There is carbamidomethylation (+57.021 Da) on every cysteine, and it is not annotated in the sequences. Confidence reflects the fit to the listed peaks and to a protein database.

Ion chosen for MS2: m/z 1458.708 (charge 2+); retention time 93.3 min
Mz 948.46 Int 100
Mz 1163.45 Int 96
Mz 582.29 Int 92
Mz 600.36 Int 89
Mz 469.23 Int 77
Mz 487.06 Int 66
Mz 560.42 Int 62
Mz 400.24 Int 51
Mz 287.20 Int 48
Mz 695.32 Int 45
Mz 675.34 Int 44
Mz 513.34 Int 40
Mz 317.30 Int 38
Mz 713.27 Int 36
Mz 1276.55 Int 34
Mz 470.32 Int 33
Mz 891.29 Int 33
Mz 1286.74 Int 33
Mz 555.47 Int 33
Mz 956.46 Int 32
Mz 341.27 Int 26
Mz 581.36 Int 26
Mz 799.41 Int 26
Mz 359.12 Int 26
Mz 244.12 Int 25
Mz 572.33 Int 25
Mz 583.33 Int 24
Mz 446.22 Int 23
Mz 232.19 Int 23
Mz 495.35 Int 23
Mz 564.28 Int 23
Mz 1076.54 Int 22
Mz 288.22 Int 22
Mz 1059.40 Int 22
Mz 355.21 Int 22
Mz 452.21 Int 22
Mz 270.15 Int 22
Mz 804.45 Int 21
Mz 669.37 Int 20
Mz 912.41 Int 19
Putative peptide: SLSAQLINEAQNELELSQGSEDNEGIK
Confidence: 0.99
Competing matches: none in contention
PTMs: none | Formula: C120H198N34O50 | Monoisotopic mass: 2915.3996 Da | Share of listed intensity explained: 71% | Backbone bonds with an ion: 15 of 26 | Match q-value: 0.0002 | Precursor neutral mass: 2915.401 Da
Matched peaks:
Mz 948.46 Int 100 (y9)
Mz 1163.45 Int 96 (y11)
Mz 582.29 Int 92 (b6-H2O)
Mz 600.36 Int 89 (b6)
Mz 469.23 Int 77 (b5-H2O)
Mz 487.06 Int 66 (b5)
Mz 560.42 Int 62 (y5)
Mz 400.24 Int 51 (n/a)
Mz 287.20 Int 48 (n/a)
Mz 695.32 Int 45 (b7-H2O)
Mz 675.34 Int 44 (y6)
Mz 513.34 Int 40 (n/a)
Mz 317.30 Int 38 (y3)
Mz 713.27 Int 36 (b7)
Mz 1276.55 Int 34 (y12)
Mz 470.32 Int 33 (b5-H2O 13C)
Mz 891.29 Int 33 (y8)
Mz 1286.74 Int 33 (n/a)
Mz 555.47 Int 33 (n/a)
Mz 956.46 Int 32 (b9)
Mz 341.27 Int 26 (b4-H2O)
Mz 581.36 Int 26 (n/a)
Mz 799.41 Int 26 (a8)
Mz 359.12 Int 26 (b4)
Mz 244.12 Int 25 (n/a)
Mz 572.33 Int 25 (a6)
Mz 583.33 Int 24 (n/a)
Mz 446.22 Int 23 (y4)
Mz 232.19 Int 23 (n/a)
Mz 495.35 Int 23 (n/a)
Mz 564.28 Int 23 (n/a)
Mz 1076.54 Int 22 (y10)
Mz 288.22 Int 22 (n/a)
Mz 1059.40 Int 22 (y10-NH3)
Mz 355.21 Int 22 (n/a)
Mz 452.21 Int 22 (n/a)
Mz 270.15 Int 22 (b3-H2O)
Mz 804.45 Int 21 (y7)
Mz 669.37 Int 20 (n/a)
Mz 912.41 Int 19 (n/a)

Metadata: Experimental condition: organism: Salmonella enterica serovar Typhimurium; material: cells; medium: M9CA medium with glucose. The proteins underwent trypsin digestion. The data come from Orbitrap Fusion Lumos. The fragment scans are low resolution (about ±0.5 m/z).